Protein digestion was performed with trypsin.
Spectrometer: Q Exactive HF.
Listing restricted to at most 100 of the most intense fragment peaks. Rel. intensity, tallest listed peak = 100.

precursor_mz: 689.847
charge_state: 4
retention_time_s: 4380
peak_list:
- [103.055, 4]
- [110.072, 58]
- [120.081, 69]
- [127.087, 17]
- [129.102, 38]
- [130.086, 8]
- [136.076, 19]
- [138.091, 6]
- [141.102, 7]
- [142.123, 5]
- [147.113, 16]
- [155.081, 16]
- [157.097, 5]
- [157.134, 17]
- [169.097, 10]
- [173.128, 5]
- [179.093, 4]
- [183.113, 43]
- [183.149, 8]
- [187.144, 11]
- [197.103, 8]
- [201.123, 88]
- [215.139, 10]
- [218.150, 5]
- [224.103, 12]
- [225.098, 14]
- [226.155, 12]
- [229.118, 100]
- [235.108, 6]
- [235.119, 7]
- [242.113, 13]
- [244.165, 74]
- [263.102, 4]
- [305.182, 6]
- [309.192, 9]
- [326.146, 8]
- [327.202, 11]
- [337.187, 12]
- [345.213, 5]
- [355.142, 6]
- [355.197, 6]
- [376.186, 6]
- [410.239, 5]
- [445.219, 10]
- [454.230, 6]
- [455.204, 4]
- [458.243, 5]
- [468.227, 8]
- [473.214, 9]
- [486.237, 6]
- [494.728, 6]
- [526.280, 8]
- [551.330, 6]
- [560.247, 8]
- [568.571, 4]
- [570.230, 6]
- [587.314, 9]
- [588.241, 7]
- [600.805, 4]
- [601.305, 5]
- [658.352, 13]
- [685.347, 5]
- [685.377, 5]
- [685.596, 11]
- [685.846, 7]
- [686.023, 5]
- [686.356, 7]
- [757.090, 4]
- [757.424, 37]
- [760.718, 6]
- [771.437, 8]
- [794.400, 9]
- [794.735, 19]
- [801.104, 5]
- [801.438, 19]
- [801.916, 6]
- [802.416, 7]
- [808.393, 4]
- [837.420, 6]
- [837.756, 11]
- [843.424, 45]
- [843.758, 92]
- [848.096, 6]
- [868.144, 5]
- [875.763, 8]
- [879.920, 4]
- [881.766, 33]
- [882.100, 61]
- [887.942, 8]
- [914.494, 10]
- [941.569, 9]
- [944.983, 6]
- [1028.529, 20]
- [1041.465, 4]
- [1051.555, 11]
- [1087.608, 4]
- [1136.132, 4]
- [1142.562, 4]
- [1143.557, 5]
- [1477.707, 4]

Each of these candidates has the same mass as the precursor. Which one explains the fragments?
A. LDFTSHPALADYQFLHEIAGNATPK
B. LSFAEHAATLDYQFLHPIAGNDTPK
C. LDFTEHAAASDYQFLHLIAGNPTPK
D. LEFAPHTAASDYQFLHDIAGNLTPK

A, namely LDFTSHPALADYQFLHEIAGNATPK. For the b and y ions, the match counts are 15 for A, 5 for B, 9 for C and 4 for D.

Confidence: 0.99
Fragment ions: 229.118 b(2), 843.758 y(23)(3+) iso1, 201.123 a(2), 244.165 y(2), 120.081 imm F, 882.100 y(24)(3+) iso1, 110.072 imm H, 843.424 y(23)(3+), 129.102 y(1)-H2O, 881.766 y(24)(3+), 1028.529 y(19)(2+), 136.076 imm Y, 794.735 y(22)(3+) iso1, 147.113 y(1), 225.098 internal-SH, 658.352 y(7), 226.155 y(2)-H2O, 685.596 parent-NH3(4+), 327.202 y(3)-H2O, 169.097 internal-PA, 794.400 y(22)(3+), 473.214 internal-FTSH, 587.314 y(6), 887.942 y(16)(2+), 771.437 y(8), 526.280 internal-QFLH, 130.086 y(1)-NH3, 197.103 internal-SH-CO, 326.146 internal-TSH, 235.119 internal-HP, 141.102 internal-PA-CO, 686.356 y(19)(3+) iso1, 685.846 parent-NH3(4+) iso1, 760.718 y(21)(3+), 235.108 internal-DF-CO, 376.186 b(3), 345.213 y(3), 685.347 parent-H2O(4+), 686.023 y(19)(3+), 263.102 internal-DF